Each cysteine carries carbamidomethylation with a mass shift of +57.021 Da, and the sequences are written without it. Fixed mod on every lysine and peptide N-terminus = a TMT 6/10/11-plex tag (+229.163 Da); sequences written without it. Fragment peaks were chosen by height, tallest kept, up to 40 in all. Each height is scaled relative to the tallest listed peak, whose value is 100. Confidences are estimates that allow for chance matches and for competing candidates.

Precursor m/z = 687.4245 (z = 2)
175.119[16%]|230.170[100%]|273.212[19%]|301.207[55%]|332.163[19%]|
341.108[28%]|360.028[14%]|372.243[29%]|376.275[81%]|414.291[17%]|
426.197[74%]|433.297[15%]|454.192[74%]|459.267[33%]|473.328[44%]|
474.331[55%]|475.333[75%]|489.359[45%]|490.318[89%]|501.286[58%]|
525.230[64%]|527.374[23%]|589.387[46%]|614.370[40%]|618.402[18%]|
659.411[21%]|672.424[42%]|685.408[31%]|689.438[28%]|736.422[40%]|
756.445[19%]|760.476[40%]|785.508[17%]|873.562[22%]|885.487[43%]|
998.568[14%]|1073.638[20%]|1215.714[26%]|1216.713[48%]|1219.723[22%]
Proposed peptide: AAELAAEIK
P(correct): 0.99
Modified residues: only the fixed ones
Elemental formula: C56[13C]8H110N12[15N]2O18
Explained intensity: 42%
Backbone bonds with an ion: 8 of 8
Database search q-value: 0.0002
Observed mass: 1372.834 Da
Annotated peaks:
230.170  cleaved tag
273.212  a1
301.207  b1
372.243  b2
376.275  y1
489.359  y2
501.286  b3
614.370  b4
618.402  y3
685.408  b5
689.438  y4
756.445  b6
760.476  y5
873.562  y6
885.487  b7
998.568  b8
1073.638  y8

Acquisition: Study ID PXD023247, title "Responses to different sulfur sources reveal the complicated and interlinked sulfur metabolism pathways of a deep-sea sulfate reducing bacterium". Material from Oceanidesulfovibrio marinus was analysed. Conditions of this sample: run type: fraction series; strain: CS1; material: cells. Proteins were digested with trypsin. Setup: Q Exactive Plus, HCD.